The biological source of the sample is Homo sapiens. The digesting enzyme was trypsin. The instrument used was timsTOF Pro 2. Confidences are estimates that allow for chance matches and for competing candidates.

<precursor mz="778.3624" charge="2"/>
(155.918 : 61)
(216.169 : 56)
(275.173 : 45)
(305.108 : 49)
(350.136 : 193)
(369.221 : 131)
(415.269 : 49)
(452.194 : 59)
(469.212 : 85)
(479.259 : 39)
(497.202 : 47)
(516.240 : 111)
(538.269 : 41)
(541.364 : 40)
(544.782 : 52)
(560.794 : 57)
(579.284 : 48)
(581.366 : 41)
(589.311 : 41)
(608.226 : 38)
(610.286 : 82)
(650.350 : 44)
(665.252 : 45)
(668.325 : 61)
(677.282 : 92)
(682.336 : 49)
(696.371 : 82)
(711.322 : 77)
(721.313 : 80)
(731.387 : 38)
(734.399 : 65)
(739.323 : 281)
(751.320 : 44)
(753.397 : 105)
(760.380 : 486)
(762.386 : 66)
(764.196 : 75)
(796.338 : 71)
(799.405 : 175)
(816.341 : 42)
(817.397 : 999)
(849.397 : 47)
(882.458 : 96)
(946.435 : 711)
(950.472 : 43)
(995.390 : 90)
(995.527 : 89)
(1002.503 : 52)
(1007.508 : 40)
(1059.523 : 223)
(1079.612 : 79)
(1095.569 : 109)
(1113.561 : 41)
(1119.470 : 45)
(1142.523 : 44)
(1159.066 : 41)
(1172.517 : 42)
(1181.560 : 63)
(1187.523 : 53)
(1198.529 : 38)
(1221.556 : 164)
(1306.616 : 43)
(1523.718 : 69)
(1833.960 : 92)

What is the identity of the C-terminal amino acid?
Arginine [R].

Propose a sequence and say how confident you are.
SDFFLEGPFM[+15.9949]PPR
Reliability: confident

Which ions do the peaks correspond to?
369.221 is y3 | 760.380 is y6 | 817.397 is y7 | 946.435 is y8 | 1059.523 is y9 | 350.136 is b3 | 497.202 is b4 | 610.286 is b5 | 739.323 is b6 | 796.338 is b7 | 1187.523 is b10 | 753.397 is y7-CH4SO | 995.527 is y9-CH4SO | 668.325 is y11-H2O++ | 721.313 is b6-H2O